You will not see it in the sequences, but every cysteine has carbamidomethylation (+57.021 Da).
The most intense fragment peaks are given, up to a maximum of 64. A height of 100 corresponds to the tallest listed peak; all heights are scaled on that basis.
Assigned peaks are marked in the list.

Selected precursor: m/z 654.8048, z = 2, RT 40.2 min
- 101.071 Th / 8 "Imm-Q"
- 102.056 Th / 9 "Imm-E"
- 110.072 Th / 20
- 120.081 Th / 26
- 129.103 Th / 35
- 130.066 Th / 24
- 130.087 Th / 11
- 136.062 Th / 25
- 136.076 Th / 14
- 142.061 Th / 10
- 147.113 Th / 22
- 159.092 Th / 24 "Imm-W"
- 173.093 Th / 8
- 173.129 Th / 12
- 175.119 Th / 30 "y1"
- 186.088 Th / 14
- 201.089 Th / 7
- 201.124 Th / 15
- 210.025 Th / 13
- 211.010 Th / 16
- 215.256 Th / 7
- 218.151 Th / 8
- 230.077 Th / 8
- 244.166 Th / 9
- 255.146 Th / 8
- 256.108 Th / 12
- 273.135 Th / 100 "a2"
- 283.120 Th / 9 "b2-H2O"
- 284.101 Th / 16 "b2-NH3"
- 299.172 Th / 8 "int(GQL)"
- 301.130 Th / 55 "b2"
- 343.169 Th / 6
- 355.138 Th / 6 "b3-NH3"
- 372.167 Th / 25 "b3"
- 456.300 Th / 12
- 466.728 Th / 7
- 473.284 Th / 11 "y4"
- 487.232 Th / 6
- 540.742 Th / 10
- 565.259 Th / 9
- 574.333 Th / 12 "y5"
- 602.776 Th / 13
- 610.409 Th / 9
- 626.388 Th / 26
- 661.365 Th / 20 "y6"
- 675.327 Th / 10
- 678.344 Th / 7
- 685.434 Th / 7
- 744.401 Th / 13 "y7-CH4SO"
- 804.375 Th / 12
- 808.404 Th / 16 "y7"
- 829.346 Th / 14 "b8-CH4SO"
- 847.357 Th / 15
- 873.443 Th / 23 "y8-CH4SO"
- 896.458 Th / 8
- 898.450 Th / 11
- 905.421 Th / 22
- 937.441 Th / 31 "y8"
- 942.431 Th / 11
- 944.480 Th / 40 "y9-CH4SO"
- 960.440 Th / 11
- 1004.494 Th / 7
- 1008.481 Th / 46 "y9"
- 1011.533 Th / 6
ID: NWAEM(+15.99)STGQLR, very high, 99%
Modifications: oxidation on M5
Formula: C54H85N17O19S
Calculated mass: 1307.5928 Da
Intensity explained: 49%
Bonds covered: 7 of 10
Measured neutral mass: 1307.595 Da
Residues the ladder does not order: N1-W2, G8-L10
Probably co-isolated: FGSSHTETIVTEDQDVAK [z=3] - y1 at 147.113 | y2 at 218.151 | y7 at 804.375 | b8 at 847.357 | y8 at 905.421 | b9 at 960.440 | y9 at 1004.494

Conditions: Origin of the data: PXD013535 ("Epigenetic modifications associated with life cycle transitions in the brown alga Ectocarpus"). Source organism: Ectocarpus siliculosus. Conditions of this sample: strain: Ec32; material: histones from isolated nuclei; extract: acid-extracted histones, SDS-PAGE gel band, protease digest. The protein sample was treated with trypsin for digestion. Data were collected with HCD fragmentation on Q Exactive HF-X.